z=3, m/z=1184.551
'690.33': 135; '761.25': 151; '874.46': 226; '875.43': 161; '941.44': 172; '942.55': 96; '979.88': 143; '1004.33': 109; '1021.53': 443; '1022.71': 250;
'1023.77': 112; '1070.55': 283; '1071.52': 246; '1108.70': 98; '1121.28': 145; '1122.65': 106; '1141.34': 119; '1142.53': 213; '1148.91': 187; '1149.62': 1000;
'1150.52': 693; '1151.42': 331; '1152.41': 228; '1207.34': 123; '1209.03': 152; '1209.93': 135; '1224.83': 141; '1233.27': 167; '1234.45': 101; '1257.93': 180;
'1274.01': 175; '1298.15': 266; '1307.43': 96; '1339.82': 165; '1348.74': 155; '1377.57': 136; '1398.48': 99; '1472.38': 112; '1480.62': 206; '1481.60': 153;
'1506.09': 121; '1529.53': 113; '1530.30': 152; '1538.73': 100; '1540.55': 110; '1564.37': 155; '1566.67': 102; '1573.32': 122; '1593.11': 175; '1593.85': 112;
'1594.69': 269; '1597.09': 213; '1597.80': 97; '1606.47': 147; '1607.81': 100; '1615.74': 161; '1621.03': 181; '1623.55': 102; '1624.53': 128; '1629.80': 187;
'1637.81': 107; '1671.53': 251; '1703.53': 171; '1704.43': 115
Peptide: FRC(cam)PEALFQPSFLGM(ox)ESC(cam)GIHETTFN(deam)SIMK (toss-up); alternatively FRC(cam)PEALFQ(deam)PSFLGM(ox)ESC(cam)GIHETTFNSIMK (long shot); alternatively FRC(cam)PEALFQPSFLGMESC(cam)GIHETTFN(deam)SIM(ox)K (long shot)
Same sequence; the site is what is uncertain.
Precursor neutral mass: 3550.631 Da
Explained peaks, taking the likeliest candidate:
'690.33': 135 b5; '761.25': 151 n/a; '874.46': 226 b7; '875.43': 161 b7+i; '941.44': 172 n/a; '942.55': 96 n/a; '979.88': 143 y17^2; '1004.33': 109 n/a; '1021.53': 443 b8; '1022.71': 250 b8+i;
'1023.77': 112 n/a; '1070.55': 283 n/a; '1071.52': 246 y9; '1108.70': 98 n/a; '1121.28': 145 n/a; '1122.65': 106 n/a; '1141.34': 119 n/a; '1142.53': 213 n/a; '1148.91': 187 n/a; '1149.62': 1000 b9;
'1150.52': 693 b9+i; '1151.42': 331 n/a; '1152.41': 228 n/a; '1207.34': 123 n/a; '1209.03': 152 n/a; '1209.93': 135 n/a; '1224.83': 141 n/a; '1233.27': 167 n/a; '1234.45': 101 n/a; '1257.93': 180 n/a;
'1274.01': 175 n/a; '1298.15': 266 n/a; '1307.43': 96 n/a; '1339.82': 165 y23^2; '1348.74': 155 n/a; '1377.57': 136 n/a; '1398.48': 99 n/a; '1472.38': 112 n/a; '1480.62': 206 b12 or b25^2; '1481.60': 153 n/a;
'1506.09': 121 n/a; '1529.53': 113 n/a; '1530.30': 152 n/a; '1538.73': 100 y13; '1540.55': 110 n/a; '1564.37': 155 n/a; '1566.67': 102 n/a; '1573.32': 122 n/a; '1593.11': 175 n/a; '1593.85': 112 b13;
'1594.69': 269 n/a; '1597.09': 213 n/a; '1597.80': 97 n/a; '1606.47': 147 n/a; '1607.81': 100 n/a; '1615.74': 161 n/a; '1621.03': 181 n/a; '1623.55': 102 n/a; '1624.53': 128 n/a; '1629.80': 187 n/a;
'1637.81': 107 b28^2; '1671.53': 251 n/a; '1703.53': 171 b29^2; '1704.43': 115 n/a

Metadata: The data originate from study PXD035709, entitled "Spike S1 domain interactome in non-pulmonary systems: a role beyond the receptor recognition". organism=Homo sapiens. Recorded for this sample: strain: HK-2 (kidney); material: cell membrane protein extract; treatment: pre-clearing control (naked protein G beads); extract: protein G bead eluate (5% SDS). The enzyme used for digestion was trypsin. MS2 spectra: CID, acquired on LTQ. Fragment m/z values are accurate only to about 0.5.